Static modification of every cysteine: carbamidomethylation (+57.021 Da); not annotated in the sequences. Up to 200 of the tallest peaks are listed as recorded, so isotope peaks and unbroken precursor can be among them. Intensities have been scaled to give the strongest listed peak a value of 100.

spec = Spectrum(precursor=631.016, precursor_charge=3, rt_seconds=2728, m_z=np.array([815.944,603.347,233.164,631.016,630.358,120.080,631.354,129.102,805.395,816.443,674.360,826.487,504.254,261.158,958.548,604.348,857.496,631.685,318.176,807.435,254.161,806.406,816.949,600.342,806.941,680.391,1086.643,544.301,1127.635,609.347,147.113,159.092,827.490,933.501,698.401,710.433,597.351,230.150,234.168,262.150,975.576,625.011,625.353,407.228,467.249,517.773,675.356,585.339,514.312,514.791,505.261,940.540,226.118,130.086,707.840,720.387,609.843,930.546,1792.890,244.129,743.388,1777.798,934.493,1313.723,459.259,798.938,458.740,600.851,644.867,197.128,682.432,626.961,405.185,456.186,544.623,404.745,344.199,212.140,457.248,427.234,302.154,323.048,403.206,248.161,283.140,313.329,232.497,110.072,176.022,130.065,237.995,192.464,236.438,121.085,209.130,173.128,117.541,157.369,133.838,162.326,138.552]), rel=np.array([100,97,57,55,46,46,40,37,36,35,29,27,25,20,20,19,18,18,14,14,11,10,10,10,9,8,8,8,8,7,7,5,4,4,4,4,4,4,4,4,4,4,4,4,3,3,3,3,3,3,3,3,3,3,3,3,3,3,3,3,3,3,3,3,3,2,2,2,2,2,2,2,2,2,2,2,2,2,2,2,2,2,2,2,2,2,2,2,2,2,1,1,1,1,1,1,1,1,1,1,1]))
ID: FLPRPVFTKMAVWGNK
How sure: 99%
Modifications: none; Formula: C91H139N23O19S; Theoretical neutral mass: 1890.0338 Da; Explained intensity: 68%; Order not fixed by the main ion series: F1-L2, P3-R4, P5-V6
Ion assignments:
immonium F 120.080
immonium F M+1 121.085
y1-H2O 129.102
y1-NH3 130.086
y1 147.113
immonium W 159.092
int(PV) 197.128
int(TK-H2O) 212.140
int(TK) 230.150
a2 233.164
a2 M+1 234.168
y2-NH3 244.129
int(PR) 254.161
b2 261.158
int(MAV) 302.154
y3 318.176
y7^2 403.206
y8-NH3^2 458.740
y8^2 467.249
y4 504.254
y4 M+1 505.261
b4 514.312
y9^2 517.773
y14^3 544.301
int(PRPVF) 597.351
b10-H2O^2 600.342
b10^2 609.347
precursor-H2O^3 625.011
precursor^3 631.016
precursor^3 M+1 631.354
precursor^3 M+2 631.685
b11^2 644.867
y6 674.360
int(PRPVFT) 698.401
b6 710.433
y7 805.395
b14-H2O^2 806.941
b14-NH3^2 807.435
b14^2 815.944
b14^2 M+1 816.443
b14^2 M+2 816.949
b7 857.496
y8 933.501
b8-H2O 940.540
b8 958.548
b9 1086.643

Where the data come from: Derived from Homo sapiens. Proteolytic enzyme: trypsin. Which fragmentation method? HCD.